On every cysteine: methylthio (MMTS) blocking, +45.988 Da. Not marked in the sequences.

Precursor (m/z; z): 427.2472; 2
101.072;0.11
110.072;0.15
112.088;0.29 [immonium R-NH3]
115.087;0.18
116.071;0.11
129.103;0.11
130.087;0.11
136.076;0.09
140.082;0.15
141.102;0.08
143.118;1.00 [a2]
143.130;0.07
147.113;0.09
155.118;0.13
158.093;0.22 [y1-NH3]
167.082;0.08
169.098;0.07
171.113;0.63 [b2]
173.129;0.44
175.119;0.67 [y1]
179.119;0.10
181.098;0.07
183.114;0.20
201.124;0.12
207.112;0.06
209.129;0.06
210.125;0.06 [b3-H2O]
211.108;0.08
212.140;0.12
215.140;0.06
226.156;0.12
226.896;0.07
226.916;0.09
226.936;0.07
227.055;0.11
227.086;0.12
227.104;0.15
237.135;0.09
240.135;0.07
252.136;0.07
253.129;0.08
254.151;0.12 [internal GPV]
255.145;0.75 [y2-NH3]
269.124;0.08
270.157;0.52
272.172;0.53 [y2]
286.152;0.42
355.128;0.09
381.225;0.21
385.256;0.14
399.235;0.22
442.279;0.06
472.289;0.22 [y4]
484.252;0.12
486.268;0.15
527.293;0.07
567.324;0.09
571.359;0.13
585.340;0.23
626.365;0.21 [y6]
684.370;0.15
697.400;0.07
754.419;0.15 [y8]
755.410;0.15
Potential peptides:
* VAGGPVTPR (confidence 99%)
PTMs: none
Bonds covered: 6 of 8
From protein: Retinal rod rhodopsin-sensitive cGMP 3',5'-cyclic phosphodiesterase subunit gamma (PDE6G, P18545)
Residues: 16-24
Measured neutral mass: 852.480 Da

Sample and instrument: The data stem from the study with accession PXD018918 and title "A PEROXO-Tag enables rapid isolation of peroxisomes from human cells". The material is from Homo sapiens. Sample details: strain: HEK293T; material: peroxisome immunoprecipitate; extract: anti-HA immunoprecipitation (PEROXO-IP); pool: Control-PEROXO and HA-PEROXO cells combined, high pH fractionated. Digested with trypsin. The peptides were measured on Q Exactive HF-X.